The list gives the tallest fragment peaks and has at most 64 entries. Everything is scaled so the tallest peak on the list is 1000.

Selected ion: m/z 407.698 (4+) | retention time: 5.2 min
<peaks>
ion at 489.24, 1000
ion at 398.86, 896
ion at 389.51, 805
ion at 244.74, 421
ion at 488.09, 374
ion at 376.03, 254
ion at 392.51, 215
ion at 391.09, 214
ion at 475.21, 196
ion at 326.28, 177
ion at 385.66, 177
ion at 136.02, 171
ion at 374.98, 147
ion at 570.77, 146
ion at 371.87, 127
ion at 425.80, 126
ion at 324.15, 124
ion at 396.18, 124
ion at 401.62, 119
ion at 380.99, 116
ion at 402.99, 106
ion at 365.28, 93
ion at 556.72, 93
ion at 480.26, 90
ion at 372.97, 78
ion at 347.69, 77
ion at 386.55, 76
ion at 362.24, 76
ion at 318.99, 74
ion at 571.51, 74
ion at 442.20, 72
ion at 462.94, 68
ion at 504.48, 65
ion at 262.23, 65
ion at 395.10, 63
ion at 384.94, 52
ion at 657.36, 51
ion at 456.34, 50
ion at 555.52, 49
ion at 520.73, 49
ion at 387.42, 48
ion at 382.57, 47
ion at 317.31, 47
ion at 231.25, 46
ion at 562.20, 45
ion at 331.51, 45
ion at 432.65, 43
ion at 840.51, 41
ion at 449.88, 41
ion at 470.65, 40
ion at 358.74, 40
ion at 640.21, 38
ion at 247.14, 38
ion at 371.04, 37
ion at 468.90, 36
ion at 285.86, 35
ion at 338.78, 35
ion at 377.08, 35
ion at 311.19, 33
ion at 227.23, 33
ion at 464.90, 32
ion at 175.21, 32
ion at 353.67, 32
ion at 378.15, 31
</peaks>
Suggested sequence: [+229.1629]-QTEHDHYPESR - high
Calculated monoisotopic mass: 1626.7589 Da
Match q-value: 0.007
Precursor neutral mass: 1626.763 Da
Order taken from the database: Q1-E3, H4-D5
Identified fragments: y1 175.21; y2 262.23; y3 391.09; y4 488.09; y4++ 244.74; y5++ 326.28; y8++ 520.73; b5 840.51; b6++ 489.24; b7++ 570.77; b7+++ 380.99; y6-H2O++ 385.66; b6-H2O++ 480.26; immonium Y 136.02

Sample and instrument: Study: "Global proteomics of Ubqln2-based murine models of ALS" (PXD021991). Species in the dataset: Homo sapiens and Mus musculus. Conditions of this sample: material: hippocampus; tmt channels: Ubqln2 knockout and wild type littermates mixed; method: TMT10-plex SPS-MS3, Orbitrap Fusion; fraction: 4. Proteins were subjected to digestion with trypsin. The technique used to fragment the peptides was CID. Fragment tolerance: 0.5 m/z.